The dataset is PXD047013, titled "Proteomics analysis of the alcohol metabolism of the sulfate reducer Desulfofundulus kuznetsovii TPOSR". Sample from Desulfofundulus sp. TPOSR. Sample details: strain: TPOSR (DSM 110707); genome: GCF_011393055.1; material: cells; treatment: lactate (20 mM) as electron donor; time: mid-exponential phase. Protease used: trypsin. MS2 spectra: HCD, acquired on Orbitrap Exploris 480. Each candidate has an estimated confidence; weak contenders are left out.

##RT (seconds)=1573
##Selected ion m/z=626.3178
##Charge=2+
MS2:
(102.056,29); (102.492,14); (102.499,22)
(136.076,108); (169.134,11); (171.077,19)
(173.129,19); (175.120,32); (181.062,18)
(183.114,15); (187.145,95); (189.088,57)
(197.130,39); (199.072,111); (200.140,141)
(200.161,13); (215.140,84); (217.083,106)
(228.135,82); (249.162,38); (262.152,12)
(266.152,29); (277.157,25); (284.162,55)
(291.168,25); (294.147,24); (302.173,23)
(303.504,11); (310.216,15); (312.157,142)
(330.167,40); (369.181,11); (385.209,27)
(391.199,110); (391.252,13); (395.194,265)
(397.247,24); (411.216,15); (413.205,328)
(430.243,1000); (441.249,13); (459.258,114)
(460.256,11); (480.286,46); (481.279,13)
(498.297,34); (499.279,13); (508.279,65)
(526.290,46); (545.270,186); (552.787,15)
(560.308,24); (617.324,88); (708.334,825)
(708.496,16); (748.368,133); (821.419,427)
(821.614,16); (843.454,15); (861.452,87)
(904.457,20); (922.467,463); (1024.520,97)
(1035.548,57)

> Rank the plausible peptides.
ESLTIYDPASR
Conf.: very high
Close rivals: none found

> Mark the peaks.
- 430.243: y4
- 708.334: y6
- 922.467: y8
- 821.419: y7
- 413.205: b4-H2O
- 545.270: y5
- 312.157: b3-H2O
- 199.072: b2-H2O
- 136.076: Y immonium
- 217.083: b2
- 187.145: int. LT-CO
- 215.140: int. LT
- 1035.548: y9
- 189.088: a2
- 526.290: b5-H2O
- 330.167: b3
- 197.130: int. LT-H2O
- 249.162: int. IY-CO
- 175.120: y1
- 102.056: a1
- 277.157: int. IY
- 302.173: a3
- 904.457: y8-H2O
- 552.787: y10-H2O²⁺
- 411.216: y7²⁺
- 262.152: y2
Likely interfering peptide: NLYIMGTPASGK [z=2] - b2 228.135, y3 291.168, b3 391.199, y5 459.258, y6 560.308, y7 617.324, y8 748.368, y9 861.452, y10 1024.520